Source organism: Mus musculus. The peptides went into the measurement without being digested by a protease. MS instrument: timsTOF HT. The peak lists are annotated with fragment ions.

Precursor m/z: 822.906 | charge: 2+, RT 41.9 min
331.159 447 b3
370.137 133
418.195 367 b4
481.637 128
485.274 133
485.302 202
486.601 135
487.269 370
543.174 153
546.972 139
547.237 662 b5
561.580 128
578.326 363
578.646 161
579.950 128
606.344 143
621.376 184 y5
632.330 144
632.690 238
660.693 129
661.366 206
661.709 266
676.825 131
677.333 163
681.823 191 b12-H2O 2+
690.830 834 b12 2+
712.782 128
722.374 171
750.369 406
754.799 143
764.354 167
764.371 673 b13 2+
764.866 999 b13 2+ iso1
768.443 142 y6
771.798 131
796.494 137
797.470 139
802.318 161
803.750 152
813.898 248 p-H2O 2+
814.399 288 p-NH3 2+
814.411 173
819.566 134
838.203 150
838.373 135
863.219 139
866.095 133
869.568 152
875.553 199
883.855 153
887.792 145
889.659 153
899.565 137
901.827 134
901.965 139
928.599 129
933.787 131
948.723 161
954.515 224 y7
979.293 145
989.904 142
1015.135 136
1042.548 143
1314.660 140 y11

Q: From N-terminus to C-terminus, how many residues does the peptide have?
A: Number of residues: 14.

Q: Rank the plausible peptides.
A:
1. SKDSEGSWFRSLFV, firm, 99%

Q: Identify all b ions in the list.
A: b3, b4, b5, b12 and b13.

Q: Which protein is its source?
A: Protein NipSnap homolog 1 (Nipsnap1, O55125), residues 36 to 49.

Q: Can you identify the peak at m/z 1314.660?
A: m/z 1314.660, ion y11, the last 11 residues (SEGSWFRSLFV), charge 1+.